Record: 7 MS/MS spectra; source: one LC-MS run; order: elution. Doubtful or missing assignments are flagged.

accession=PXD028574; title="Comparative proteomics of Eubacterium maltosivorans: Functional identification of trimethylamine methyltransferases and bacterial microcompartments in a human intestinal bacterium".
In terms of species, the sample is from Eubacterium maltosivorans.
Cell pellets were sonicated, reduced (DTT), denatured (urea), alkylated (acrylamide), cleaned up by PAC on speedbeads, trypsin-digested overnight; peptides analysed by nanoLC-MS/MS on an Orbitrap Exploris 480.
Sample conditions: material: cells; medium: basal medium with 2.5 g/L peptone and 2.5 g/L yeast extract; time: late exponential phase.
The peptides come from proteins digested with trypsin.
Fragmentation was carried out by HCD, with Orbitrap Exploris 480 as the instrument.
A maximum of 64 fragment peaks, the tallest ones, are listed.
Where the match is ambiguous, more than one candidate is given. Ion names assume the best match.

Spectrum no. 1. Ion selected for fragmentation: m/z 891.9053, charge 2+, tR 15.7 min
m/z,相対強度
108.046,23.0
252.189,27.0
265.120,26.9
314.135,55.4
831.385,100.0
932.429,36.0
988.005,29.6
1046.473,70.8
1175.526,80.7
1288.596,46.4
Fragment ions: 831.39 is y7, 932.43 is y8, 1046.47 is y9, 1175.53 is y10, 1288.60 is y11, 314.14 is b3-H2O, 265.12 is int TY
Peptide call: ETTYLENTPEETEAR
Posterior probability: 0.90
Alternative assignments: nothing close
Matched intensity: 84%

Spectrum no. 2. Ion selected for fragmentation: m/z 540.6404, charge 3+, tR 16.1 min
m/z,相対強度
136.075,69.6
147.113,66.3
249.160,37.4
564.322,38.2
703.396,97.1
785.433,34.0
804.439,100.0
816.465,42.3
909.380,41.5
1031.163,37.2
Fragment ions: 147.11 is y1, 804.44 is y7, 703.40 is b6, 816.47 is b7, 136.08 is Imm-Y
Peptide call: RQALAYITKDDVVK
Posterior probability: 0.60
Alternative assignments: nothing close

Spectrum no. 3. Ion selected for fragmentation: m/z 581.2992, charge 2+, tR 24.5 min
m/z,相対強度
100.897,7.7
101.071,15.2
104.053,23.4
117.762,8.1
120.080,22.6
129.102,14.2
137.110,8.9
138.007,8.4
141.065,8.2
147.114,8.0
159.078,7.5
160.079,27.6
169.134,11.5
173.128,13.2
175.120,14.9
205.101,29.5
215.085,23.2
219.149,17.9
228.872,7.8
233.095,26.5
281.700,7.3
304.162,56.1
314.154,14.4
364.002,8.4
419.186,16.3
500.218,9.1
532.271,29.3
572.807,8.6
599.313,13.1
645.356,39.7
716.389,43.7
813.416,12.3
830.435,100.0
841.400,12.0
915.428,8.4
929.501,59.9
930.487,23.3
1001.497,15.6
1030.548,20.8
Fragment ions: 175.12 is y1, 304.16 is y2, 419.19 is y3, 532.27 is y4, 645.36 is y5, 716.39 is y6, 830.44 is y7, 929.50 is y8, 1030.55 is y9, 233.10 is b2, 813.42 is y7-NH3, 215.09 is b2-H2O, 314.15 is b3-H2O, 500.22 is b5-NH3, 841.40 is b8-NH3, 205.10 is a2, 104.05 is Imm-M
Peptide call: MTVNALIDER
Posterior probability: 0.99
Alternative assignments: nothing close
Matched intensity: 66%

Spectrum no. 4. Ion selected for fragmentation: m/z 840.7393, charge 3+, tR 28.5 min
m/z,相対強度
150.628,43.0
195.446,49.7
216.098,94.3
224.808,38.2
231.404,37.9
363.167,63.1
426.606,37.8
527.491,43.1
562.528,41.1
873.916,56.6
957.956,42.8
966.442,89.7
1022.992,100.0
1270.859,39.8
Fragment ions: 873.92 is y14++, 966.44 is y16++, 1022.99 is y17++, 216.10 is b2, 363.17 is b3
Peptide call: TNFIINAIDEDNKNHVYTNER
Posterior probability: 0.90
Alternative assignments: nothing close
Matched intensity: 52%

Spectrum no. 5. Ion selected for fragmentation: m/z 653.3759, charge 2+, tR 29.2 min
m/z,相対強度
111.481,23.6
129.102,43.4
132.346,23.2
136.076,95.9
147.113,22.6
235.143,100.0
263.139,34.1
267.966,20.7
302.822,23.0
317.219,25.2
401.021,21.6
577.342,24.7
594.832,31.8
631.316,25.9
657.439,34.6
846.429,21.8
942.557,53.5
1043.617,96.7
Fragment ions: 147.11 is y1, 317.22 is y3, 657.44 is y7, 942.56 is y10, 1043.62 is y11, 263.14 is b2, 129.10 is y1-H2O, 594.83 is y12-H2O++, 631.32 is b6-H2O, 235.14 is a2, 136.08 is Imm-Y
Peptide call: VYTGDIVAAVGLK
Posterior probability: 0.90
Alternative assignments: nothing close
Matched intensity: 78%

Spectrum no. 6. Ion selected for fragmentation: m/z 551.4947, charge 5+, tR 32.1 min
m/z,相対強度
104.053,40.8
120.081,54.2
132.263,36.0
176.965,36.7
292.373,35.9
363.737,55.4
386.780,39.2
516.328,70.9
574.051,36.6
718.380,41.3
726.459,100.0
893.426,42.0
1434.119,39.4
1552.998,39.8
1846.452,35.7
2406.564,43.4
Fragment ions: 516.33 is y4, 726.46 is y6, 363.74 is y6++, 104.05 is Imm-M, 120.08 is Imm-F
Peptide call: MAEHLVSQGERIETEFGIPIVNKR
Posterior probability: 0.60
Alternative assignments: nothing close

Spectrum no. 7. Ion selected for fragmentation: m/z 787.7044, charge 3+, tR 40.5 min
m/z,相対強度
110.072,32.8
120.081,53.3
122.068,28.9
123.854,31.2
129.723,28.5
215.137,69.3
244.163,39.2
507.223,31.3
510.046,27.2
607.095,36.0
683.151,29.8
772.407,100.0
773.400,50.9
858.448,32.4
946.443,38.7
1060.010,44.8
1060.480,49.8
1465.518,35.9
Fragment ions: 244.16 is y2, 772.41 is y6, 1060.01 is y18++, 215.14 is a2, 110.07 is Imm-H, 120.08 is Imm-F
Peptide call: ELDLFSMHEEGPGFPFFHPK
Posterior probability: 0.60
Alternative assignments: nothing close